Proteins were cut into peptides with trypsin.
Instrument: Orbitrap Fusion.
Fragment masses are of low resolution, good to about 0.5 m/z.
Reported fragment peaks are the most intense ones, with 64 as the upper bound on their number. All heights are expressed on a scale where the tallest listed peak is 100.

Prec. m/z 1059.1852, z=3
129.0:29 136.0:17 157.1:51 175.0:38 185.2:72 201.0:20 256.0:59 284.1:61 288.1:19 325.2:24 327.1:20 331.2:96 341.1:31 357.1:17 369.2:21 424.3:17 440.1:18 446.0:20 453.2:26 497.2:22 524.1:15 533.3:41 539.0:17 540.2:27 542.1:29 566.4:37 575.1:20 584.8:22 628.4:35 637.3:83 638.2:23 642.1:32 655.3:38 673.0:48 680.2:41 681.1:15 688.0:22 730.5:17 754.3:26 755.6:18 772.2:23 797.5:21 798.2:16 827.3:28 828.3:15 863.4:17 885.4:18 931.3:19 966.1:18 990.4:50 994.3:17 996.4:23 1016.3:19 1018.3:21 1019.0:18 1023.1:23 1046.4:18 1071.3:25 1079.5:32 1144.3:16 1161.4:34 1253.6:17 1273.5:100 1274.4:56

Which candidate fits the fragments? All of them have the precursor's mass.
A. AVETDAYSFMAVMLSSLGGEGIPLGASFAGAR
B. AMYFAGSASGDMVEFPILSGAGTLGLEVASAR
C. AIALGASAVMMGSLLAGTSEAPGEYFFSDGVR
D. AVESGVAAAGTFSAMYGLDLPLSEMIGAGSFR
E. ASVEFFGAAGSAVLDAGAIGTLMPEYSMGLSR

C, i.e. AIALGASAVMMGSLLAGTSEAPGEYFFSDGVR. The counts of b and y ions that match are 3 for A, 4 for B, 20 for C, 1 for D and 4 for E.

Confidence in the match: very high
Interpreted peaks:
1273.5  y11
331.2  y3
185.2  b2 or b4++
256.0  b3
1274.4  y11 13C
157.1  a2 or y1-H2O
990.4  y8
673.0  y12++
533.3  y5
680.2  y6
655.3  b8
175.0  y1
341.1  a4 or y6++
827.3  y7
754.3  b9
497.2  b6
369.2  b4
446.0  y4
1016.3  b11
885.4  b10
136.0  imm(Y)
828.3  y7 13C
681.1  y6 13C